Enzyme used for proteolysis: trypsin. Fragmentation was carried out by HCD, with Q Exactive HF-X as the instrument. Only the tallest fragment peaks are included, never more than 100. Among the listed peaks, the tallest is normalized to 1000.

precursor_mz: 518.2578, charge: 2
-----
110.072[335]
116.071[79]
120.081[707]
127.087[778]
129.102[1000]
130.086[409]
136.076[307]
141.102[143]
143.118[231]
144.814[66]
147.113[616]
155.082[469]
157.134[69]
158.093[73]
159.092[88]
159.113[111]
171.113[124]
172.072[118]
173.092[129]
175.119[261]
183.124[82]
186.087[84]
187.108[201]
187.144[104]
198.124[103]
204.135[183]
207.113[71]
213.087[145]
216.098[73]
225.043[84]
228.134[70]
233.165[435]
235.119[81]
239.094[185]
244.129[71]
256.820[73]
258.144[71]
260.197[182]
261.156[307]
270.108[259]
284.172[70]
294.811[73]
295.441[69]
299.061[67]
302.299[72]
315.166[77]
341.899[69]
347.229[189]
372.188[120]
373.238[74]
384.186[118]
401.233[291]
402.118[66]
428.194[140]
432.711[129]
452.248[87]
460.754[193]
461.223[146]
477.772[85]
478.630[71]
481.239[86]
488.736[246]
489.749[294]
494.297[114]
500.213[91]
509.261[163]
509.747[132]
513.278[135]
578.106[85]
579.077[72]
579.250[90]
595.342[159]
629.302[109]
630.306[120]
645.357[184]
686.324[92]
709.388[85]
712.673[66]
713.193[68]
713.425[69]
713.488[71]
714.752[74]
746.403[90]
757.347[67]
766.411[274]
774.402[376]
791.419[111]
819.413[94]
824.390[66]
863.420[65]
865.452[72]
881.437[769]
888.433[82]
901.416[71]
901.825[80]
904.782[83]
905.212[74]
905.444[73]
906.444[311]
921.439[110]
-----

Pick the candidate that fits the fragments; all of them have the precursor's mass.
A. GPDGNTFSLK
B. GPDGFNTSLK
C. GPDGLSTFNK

The peptide is GPDGNTFSLK (A). Number of matched b and y ions: 11 for A, 9 for B and 8 for C.

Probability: 99%
Ion assignments: 120.081 -> immonium F, 127.087 -> a2, 129.102 -> y1-H2O, 130.086 -> y1-NH3, 147.113 -> y1, 155.082 -> b2, 260.197 -> y2, 270.108 -> b3, 347.229 -> y3, 432.711 -> y8-NH3^2, 481.239 -> y9-NH3^2, 489.749 -> y9^2, 494.297 -> y4, 509.747 -> precursor-NH3^2, 595.342 -> y5, 709.388 -> y6, 766.411 -> y7, 863.420 -> y8-H2O, 881.437 -> y8